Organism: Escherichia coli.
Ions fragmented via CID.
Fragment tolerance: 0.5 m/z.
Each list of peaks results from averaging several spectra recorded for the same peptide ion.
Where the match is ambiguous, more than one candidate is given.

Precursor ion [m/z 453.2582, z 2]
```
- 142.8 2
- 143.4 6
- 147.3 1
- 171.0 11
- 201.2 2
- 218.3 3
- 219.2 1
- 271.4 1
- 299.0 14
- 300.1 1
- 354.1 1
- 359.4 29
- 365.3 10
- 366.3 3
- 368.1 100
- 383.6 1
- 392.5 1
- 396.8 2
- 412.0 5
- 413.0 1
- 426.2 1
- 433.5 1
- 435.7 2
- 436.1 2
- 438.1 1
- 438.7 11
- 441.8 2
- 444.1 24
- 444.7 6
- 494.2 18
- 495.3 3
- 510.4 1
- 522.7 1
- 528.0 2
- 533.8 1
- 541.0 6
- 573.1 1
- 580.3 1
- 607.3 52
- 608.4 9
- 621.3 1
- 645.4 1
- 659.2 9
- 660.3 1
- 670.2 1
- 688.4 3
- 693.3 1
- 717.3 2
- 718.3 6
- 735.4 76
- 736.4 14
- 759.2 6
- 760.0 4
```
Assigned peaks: 171.0 [b(2)]; 201.2 [y(2)-NH3]; 218.3 [y(2)]; 299.0 [b(3)]; 359.4 [y(6)-H2O++]; 365.3 [y(3)]; 366.3 [y(3) M+1]; 368.1 [y(6)++]; 412.0 [b(4)]; 413.0 [b(4) M+1]; 444.1 [precursor-H2O++]; 494.2 [y(4)]; 495.3 [y(4) M+1]; 607.3 [y(5)]; 608.4 [y(5) M+1]; 688.4 [b(6)]; 718.3 [y(6)-NH3]; 735.4 [y(6)]; 736.4 [y(6) M+1]; 759.2 [b(7)]
Best candidate: GIQIEFAK
How sure: 0.99
Chemical formula: C42H68N10O12
Calculated mass: 904.5018 Da
Backbone bonds with an ion: 6 of 7
From protein: Large ribosomal subunit protein uL15 (rplO, P02413)
Order taken from the database: G1-I2